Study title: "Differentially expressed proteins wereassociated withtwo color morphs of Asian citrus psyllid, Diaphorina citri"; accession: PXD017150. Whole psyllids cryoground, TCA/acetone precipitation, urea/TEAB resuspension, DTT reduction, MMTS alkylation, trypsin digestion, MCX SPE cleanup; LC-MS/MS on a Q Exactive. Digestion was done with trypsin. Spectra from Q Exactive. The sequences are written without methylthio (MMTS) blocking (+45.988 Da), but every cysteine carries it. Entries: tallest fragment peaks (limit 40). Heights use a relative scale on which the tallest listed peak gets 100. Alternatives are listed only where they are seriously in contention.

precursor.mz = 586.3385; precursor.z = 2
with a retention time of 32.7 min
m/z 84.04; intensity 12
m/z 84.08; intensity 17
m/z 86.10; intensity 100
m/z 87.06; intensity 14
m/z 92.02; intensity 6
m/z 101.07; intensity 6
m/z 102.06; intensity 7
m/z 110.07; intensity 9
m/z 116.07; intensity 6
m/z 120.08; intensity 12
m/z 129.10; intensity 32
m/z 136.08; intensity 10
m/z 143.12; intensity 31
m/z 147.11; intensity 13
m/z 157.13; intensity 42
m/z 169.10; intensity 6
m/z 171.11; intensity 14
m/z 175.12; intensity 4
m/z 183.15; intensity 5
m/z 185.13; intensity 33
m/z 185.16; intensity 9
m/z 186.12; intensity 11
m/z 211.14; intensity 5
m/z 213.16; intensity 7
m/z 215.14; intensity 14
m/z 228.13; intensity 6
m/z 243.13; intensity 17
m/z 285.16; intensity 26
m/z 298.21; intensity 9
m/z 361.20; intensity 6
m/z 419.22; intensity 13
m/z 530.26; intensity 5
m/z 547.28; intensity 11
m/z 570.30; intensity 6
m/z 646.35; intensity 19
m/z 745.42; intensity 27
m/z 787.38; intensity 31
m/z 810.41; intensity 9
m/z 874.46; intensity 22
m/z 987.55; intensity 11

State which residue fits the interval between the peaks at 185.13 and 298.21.
The two peaks differ by 113.08; this matches leucine or isoleucine (L/I), residue mass 113.08.

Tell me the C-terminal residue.
It is lysine (K).

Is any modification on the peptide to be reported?
None.

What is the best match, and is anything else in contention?
ALLEVVQSGQK [0.99]

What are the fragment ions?
immonium E-H2O 84.04
immonium K-NH3 84.08
immonium L/I 86.10
immonium Q 101.07
immonium E 102.06
y1-H2O 129.10
y1 147.11
a2 157.13
b2 185.13
internal LE-CO 215.14
internal VQ 228.13
internal LE 243.13
b3 298.21
y4 419.22
y5-NH3 530.26
y5 547.28
y6 646.35
y7 745.42
y8 874.46
y9 987.55

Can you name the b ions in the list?
b2 and b3.

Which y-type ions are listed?
y1, y4, y5, y6, y7, y8 and y9.